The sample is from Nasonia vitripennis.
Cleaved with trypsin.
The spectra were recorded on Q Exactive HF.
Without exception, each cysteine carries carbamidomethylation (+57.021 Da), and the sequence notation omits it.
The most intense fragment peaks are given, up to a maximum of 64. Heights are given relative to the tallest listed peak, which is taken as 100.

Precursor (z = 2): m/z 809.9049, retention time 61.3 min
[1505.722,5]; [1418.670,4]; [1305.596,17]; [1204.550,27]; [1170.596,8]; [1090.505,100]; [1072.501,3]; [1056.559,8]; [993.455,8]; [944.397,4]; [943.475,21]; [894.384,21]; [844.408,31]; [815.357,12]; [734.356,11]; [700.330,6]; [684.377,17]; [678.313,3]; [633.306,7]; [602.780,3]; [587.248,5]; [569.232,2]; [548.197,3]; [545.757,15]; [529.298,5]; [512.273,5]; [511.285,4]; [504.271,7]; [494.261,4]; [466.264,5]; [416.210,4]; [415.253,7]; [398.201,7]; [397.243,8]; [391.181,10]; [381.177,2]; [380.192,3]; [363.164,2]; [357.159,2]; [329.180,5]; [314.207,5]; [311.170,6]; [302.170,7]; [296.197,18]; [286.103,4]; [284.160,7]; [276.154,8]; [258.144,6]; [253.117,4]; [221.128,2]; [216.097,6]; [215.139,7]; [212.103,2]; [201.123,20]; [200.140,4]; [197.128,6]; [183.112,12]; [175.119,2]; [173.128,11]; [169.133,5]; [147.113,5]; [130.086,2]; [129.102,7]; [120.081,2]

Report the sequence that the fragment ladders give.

Taking the precursor at m/z 809.9049 with its charge of 2+, we get a neutral mass of 1617.795 Da.

The y series goes from the C-terminus, and its starting value is water plus a proton (19.018):
y1 147.113: +128.095 = K
y2 276.154: +129.041 = E
y3 391.181: +115.027 = D
y5 633.306: +242.125 = a mass that would fit E + L/I, or K + N
y6 734.356: +101.050 = T
y7 894.384: +160.028 = C(+57.02)
y8 993.455: +99.071 = V
y9 1090.505: +97.050 = P
y10 1204.550: +114.045 = N
y11 1305.596: +101.046 = T
y12 1418.670: +113.074 = L/I
End of the y ladder to MH+: 200.13 = a mass that would fit L/I + S, or T + V

Beginning at a proton (1.007), read the b ions from the N-terminus:
b2 201.123: +200.116 = a mass that would fit L/I + S, or T + V
b3 314.207: +113.084 = L/I
b4 415.253: +101.046 = T
b5 529.298: +114.045 = N

These singly charged ions give only part of the sequence: [gap 200.116]LTNPVCT[gap 242.125]DEK. Read L as L or I.

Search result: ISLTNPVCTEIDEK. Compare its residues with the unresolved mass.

Gap 200.116 -> IS (200.116)
Gap 242.125 -> EI (242.127)
Peptide mass: 1617.792 Da (calculated).

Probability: 99%
Labelled peaks: y1-H2O at 129.102, y1-NH3 at 130.086, y1 at 147.113, internal PV-CO at 169.133, a2 at 173.128, b2-H2O at 183.112, internal PV at 197.128, b2 at 201.123, internal NP at 212.103, internal LT at 215.139, internal TN at 216.097, y2-H2O at 258.144, y2 at 276.154, internal SLT-H2O at 284.160, b3-H2O at 296.197, internal SLT at 302.170, internal NPV at 311.170, b3 at 314.207, internal LTN at 329.180, internal PVC at 357.159, y3 at 391.181, b4-H2O at 397.243, b4 at 415.253, internal SLTN at 416.210, b5-H2O at 511.285, b5-NH3 at 512.273, b5 at 529.298, y9++ at 545.757, internal PVCTE at 587.248, y10++ at 602.780, y5 at 633.306, internal PVCTEI at 700.330, y6 at 734.356, y7 at 894.384, y8 at 993.455, y9-H2O at 1072.501, y9 at 1090.505, y10 at 1204.550, y11 at 1305.596, y12 at 1418.670, y13 at 1505.722